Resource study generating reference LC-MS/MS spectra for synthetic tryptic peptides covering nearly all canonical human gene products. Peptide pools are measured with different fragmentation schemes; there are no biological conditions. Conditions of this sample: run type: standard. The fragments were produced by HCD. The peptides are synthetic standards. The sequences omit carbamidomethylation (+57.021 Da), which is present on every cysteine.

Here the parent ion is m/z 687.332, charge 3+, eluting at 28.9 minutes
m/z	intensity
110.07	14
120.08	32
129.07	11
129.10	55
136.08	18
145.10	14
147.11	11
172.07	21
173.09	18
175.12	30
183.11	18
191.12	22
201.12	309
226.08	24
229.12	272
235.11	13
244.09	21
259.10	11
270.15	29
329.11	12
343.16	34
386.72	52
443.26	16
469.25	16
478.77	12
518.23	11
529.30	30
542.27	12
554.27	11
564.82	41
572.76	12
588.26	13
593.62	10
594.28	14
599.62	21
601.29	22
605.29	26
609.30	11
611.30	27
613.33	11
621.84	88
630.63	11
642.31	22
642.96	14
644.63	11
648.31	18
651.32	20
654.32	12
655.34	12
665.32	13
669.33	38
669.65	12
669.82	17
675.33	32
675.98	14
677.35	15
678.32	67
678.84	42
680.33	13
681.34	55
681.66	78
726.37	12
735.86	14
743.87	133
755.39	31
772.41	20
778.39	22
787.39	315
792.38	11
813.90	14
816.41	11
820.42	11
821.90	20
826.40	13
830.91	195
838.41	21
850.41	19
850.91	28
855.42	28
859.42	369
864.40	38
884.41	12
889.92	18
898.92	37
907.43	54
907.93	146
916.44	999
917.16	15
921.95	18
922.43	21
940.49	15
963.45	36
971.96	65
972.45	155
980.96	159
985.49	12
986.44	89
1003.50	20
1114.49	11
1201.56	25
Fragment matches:
m/z 175.12: y1 +R
m/z 386.72: y6^2+
m/z 443.26: y7^2+ +L
m/z 529.30: y9^2+ +TA
m/z 564.82: y10^2+ +A
m/z 621.84: y11^2+ +N
m/z 743.87: y13^2+ +DE
m/z 787.39: y14^2+ +S
m/z 830.91: y15^2+ +S
m/z 859.42: y16^2+ +G
m/z 916.44: y17^2+ +N
m/z 611.30: y17^3+
m/z 980.96: y18^2+ +E
m/z 229.12: b2 +VE
m/z 343.16: b3 +N
m/z 755.39: y6-17
m/z 613.33: y11-17^2+
m/z 677.35: y12-18^2+
m/z 778.39: y14-18^2+
m/z 821.90: y15-18^2+
m/z 850.41: y16-18^2+
m/z 907.43: y17-18^2+
m/z 907.93: y17-17^2+
m/z 971.96: y18-18^2+
m/z 972.45: y18-17^2+
m/z 201.12: a2
m/z 681.66: prec-17^3+
m/z 145.10: AT-28 internal
m/z 172.07: NG internal
m/z 173.09: AT internal
m/z 226.08: EN-18 internal
m/z 244.09: EN internal
m/z 259.10: NGS internal
m/z 850.91: y16-18^2+ isotope
Ranked matches:
1. VENGSSDENATALPGTWRR [99%]
Calculated mass: 2058.9719 Da | Bonds covered: 12 of 18 | Measured neutral mass: 2058.974 Da | Residues the ladder does not order: D7-E8, T11-A12, P14-R18